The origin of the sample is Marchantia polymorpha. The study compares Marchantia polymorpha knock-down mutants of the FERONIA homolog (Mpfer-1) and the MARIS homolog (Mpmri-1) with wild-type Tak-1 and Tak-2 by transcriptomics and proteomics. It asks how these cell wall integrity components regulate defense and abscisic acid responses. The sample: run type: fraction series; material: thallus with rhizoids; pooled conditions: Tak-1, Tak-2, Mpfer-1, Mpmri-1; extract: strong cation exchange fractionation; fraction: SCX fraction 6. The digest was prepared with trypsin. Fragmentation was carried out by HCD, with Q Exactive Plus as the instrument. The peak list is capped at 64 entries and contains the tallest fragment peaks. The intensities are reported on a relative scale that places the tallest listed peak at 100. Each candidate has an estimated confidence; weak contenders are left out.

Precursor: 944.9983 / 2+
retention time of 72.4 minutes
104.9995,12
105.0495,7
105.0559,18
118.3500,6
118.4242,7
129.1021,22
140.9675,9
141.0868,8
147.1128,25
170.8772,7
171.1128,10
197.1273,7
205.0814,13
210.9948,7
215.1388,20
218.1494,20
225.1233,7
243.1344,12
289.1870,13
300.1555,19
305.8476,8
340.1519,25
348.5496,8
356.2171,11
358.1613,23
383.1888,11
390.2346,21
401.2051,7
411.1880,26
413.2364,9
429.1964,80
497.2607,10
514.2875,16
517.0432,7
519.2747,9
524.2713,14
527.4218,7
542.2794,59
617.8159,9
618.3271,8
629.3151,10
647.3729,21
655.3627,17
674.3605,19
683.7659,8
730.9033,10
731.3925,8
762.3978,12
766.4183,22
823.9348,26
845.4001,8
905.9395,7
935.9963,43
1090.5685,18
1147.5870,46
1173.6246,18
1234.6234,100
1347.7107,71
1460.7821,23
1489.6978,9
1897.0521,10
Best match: EIDALLSGSQLDKETAAK
Confidence: 99%
Modified residues: none
Formula: C80H137N21O31
Monoisotopic mass: 1887.9789 Da
Explained intensity: 77%
Bonds covered: 14 of 17
Observed mass: 1887.982 Da
Assigned peaks:
* 129.1021 = y1-H2O
* 147.1128 = y1
* 215.1388 = a2
* 218.1494 = y2
* 225.1233 = b2-H2O
* 243.1344 = b2
* 289.1870 = y3
* 300.1555 = IDA internal
* 340.1519 = b3-H2O
* 358.1613 = b3
* 390.2346 = y4
* 401.2051 = a4
* 411.1880 = b4-H2O
* 413.2364 = IDAL internal
* 429.1964 = b4
* 514.2875 = a5
* 519.2747 = y5
* 524.2713 = b5-H2O
* 542.2794 = b5
* 617.8159 = y12^2
* 647.3729 = y6
* 655.3627 = b6
* 674.3605 = y13^2
* 730.9033 = y14^2
* 762.3978 = y7
* 766.4183 = y15^2
* 823.9348 = y16^2
* 935.9963 = prec-H2O^2
* 1090.5685 = y10
* 1147.5870 = y11
* 1234.6234 = y12
* 1347.7107 = y13
* 1460.7821 = y14